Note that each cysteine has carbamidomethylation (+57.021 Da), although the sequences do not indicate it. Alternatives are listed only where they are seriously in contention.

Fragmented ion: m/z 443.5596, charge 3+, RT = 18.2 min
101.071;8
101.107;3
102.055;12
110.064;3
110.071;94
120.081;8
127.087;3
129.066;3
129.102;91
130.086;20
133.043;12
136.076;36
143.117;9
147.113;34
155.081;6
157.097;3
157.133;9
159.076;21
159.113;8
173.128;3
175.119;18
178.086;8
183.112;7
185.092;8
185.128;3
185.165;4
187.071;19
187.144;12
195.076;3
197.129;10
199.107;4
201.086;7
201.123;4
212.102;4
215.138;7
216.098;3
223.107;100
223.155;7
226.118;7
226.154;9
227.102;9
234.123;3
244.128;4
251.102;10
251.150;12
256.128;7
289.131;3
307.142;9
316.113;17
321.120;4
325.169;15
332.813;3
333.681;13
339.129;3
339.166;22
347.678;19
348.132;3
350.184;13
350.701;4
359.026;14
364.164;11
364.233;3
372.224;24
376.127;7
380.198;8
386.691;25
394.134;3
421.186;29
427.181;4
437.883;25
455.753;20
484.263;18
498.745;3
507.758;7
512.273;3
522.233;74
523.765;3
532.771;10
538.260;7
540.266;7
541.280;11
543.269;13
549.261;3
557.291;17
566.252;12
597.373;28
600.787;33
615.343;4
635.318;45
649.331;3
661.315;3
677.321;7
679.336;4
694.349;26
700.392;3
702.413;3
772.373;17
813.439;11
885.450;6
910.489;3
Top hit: KDAELHITGGCK - almost certain, 99%
Mods: only the fixed ones
Molecular formula: C55H93N17O19S
Calculated monoisotopic mass: 1327.6554 Da
Explained intensity: 60%
Cleavages seen: 11 of 11
Assigned peaks: 101.11: a1, 102.06: imm. E, 110.07: imm. H, 129.10: y1-H2O, 130.09: y1-NH3, 133.04: imm. C(cam), 147.11: y1, 159.08: int. TG, 187.07: int. DA, 187.14: int. IT-CO, 197.13: int. IT-H2O, 201.09: int. AE, 215.14: int. IT, 216.10: int. TGG, 223.16: int. LH-CO, 226.12: b2-H2O, 227.10: b2-NH3, 244.13: b2, 251.15: int. LH, 289.13: y2-H2O, 307.14: y2, 316.11: int. DAE, 339.17: b6-NH3 2+, 347.68: b6 2+, 364.16: y3, 364.23: int. LHI, 376.13: int. TGGC, 386.69: y7 2+, 421.19: y4, 427.18: b4-NH3, 437.88: prec-NH3 3+, 498.75: y9-H2O 2+, 507.76: y9 2+, 522.23: y5, 540.27: b5-NH3, 543.27: y10 2+, 557.29: b5, 600.79: y11 2+, 635.32: y6, 677.32: b6-NH3, 694.35: b6, 772.37: y7, 885.45: y8

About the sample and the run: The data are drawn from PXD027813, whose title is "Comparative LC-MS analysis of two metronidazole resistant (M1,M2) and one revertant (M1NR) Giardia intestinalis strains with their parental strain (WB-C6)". The sample is from Giardia lamblia ATCC 50803. Proteins were digested with trypsin. Which instrument and fragmentation? Q Exactive Plus and HCD.